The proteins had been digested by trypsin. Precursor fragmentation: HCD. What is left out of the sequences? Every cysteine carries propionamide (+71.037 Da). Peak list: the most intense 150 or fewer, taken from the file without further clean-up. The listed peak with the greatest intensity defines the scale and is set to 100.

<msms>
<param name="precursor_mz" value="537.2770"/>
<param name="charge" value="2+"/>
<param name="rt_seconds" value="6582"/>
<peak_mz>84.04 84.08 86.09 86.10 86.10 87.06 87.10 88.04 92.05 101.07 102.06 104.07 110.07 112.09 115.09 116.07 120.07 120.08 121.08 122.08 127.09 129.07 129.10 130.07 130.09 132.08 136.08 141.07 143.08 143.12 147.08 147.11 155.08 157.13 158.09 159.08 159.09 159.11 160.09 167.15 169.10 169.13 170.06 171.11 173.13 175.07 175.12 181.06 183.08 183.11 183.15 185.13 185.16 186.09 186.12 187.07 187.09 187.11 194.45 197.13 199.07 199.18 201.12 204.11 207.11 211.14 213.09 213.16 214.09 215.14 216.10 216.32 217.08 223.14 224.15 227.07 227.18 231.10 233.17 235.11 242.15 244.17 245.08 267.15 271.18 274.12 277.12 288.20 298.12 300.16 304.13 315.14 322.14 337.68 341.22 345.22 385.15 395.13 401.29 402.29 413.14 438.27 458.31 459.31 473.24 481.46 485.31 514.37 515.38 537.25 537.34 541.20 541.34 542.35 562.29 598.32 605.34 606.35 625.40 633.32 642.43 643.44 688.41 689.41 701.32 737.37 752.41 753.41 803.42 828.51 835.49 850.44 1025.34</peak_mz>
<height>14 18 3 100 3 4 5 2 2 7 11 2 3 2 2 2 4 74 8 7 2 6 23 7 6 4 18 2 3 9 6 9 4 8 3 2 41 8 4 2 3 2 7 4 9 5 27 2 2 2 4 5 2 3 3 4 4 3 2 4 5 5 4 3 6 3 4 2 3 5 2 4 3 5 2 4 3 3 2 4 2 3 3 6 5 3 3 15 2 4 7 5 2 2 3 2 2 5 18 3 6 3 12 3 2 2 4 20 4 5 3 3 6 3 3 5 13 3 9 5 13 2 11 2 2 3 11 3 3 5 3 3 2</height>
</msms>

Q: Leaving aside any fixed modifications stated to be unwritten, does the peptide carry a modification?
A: Yes, the peptide carries oxidation on M5.

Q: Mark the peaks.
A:
86.10	Imm-L/I
120.08	Imm-F
175.12	y1
401.29	y3
288.20	y2
605.34	y5
458.31	y4
752.41	y6
688.41	y6-CH4SO
121.08	Imm-F isotope
304.13	b3-H2O
541.34	y5-CH4SO
147.08	a2
87.10	Imm-L/I isotope
175.07	b2
271.18	y2-NH3
459.31	y4 isotope
753.41	y6 isotope
158.09	y1-NH3
402.29	y3 isotope
542.35	y5-CH4SO isotope
112.09	Imm-R-NH3

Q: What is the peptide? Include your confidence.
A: SSFFM[+15.9949]GLLR (very high, 99%)

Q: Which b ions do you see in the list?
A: b2.